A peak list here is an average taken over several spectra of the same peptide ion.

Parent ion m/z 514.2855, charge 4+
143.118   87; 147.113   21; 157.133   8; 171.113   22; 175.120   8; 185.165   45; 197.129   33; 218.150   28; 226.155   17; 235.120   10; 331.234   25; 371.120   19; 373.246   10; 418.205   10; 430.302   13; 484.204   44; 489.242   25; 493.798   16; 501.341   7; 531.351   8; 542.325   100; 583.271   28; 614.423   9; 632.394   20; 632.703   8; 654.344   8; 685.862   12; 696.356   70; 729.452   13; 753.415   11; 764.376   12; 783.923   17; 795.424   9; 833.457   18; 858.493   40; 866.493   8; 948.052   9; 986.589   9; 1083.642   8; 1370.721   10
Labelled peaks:
- 147.113: y1 +K
- 218.150: y2 +A
- 331.234: y3 +L
- 430.302: y4 +V
- 501.341: y5 +A
- 614.423: y6 +L
- 729.452: y7 +D
- 858.493: y8 +E
- 986.589: y9 +K
- 493.798: y9^2
- 1083.642: y10 +P
- 542.325: y10^2
- 1370.721: y13 +GDD
- 685.862: y13^2
- 171.113: b2 +AV
- 143.118: a2
- 226.155: int PK
- 654.344: int PKEDLA
ID: AVIVIM[+57.0215]GDDPKEDLAVLAK
Confidence in the match: 80%
Competing matches: [+57.0215]-AVIVIMGDDPKEDLAVLAK (prob. 10%)
Localization is not certain.
Species: Escherichia coli

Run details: Material from Escherichia coli was analysed. The method of fragmentation was HCD.